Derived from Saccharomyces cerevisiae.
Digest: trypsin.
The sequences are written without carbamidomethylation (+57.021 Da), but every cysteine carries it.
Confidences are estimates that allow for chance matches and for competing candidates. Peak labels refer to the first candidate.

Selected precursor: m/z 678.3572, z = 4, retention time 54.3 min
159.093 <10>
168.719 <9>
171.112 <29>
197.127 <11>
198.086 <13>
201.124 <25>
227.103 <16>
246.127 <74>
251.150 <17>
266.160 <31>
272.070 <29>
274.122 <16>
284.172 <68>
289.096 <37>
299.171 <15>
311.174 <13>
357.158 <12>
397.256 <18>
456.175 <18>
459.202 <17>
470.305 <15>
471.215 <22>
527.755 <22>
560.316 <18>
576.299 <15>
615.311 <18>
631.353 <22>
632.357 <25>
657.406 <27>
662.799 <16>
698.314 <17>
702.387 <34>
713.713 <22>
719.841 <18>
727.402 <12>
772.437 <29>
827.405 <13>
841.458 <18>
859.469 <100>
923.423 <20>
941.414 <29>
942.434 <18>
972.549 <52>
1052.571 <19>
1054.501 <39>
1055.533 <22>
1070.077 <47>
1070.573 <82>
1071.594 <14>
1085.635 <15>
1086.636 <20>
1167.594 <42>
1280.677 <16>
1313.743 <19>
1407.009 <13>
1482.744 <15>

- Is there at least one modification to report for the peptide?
  No, there is none to report.

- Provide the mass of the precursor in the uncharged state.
  With 1.00728 as the proton mass, (m/z − 1.00728) × 4 = 2709.400 Da.

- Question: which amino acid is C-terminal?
  Lysine, i.e. K.

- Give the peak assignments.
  {"171.112": "b2", "266.160": "y2-H2O", "284.172": "y2", "299.171": "b3", "397.256": "y3", "456.175": "internal PEND", "459.202": "b4", "657.406": "y5", "713.713": "y18+++", "772.437": "y6", "841.458": "y7-H2O", "859.469": "y7", "972.549": "y8", "1070.077": "y18++", "1070.573": "y18++ iso1", "1085.635": "y9", "1086.636": "y9 iso1", "1313.743": "y11"}

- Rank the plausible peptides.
  1. AVQCIPENDELKDILISDFLIHK, 99%

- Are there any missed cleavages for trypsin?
  Missed sites: 1, after K12.

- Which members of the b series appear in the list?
  b2, b3 and b4.